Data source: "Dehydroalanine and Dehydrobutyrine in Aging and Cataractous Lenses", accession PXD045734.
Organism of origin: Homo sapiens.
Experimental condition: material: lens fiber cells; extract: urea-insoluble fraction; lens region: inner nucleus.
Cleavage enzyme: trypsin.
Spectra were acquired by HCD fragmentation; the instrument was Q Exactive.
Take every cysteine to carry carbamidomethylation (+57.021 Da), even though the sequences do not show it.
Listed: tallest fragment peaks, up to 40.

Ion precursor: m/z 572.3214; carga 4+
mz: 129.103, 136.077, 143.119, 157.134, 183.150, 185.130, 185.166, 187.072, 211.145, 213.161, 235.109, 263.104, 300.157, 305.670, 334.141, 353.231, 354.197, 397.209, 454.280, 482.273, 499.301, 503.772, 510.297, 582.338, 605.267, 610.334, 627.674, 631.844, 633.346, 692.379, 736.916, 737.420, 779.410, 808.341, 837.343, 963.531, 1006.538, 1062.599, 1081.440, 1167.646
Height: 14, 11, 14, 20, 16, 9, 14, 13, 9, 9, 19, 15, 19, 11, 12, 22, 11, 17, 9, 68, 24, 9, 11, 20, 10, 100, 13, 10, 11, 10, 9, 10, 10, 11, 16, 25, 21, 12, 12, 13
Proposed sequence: RPVEQPLGEIPEKSLHSIAVS
Estimated probability: 90%
Other possibilities: none
Modified residues: none
Molecular formula: C101H168N28O32
Precursor mass error: +8.1 ppm
Matched intensity: 61%
Species: Homo sapiens
Order not fixed by the main ion series: R1-V3, L7-E9, P11-S17, I18-S21
Peak annotations:
- 157.134: internal-IA-CO
- 183.150: internal-PL-CO
- 185.130: internal-IA
- 187.072: internal-GE
- 211.145: internal-PL
- 300.157: internal-LGE
- 305.670: b5++
- 353.231: b3
- 354.197: b6++
- 397.209: internal-PLGE
- 454.280: a4
- 482.273: b4
- 503.772: b9++
- 510.297: internal-PLGEI
- 582.338: a5
- 610.334: b5
- 633.346: b17+++
- 692.379: internal-PEKSLH
- 1006.538: b9
- 1167.646: y11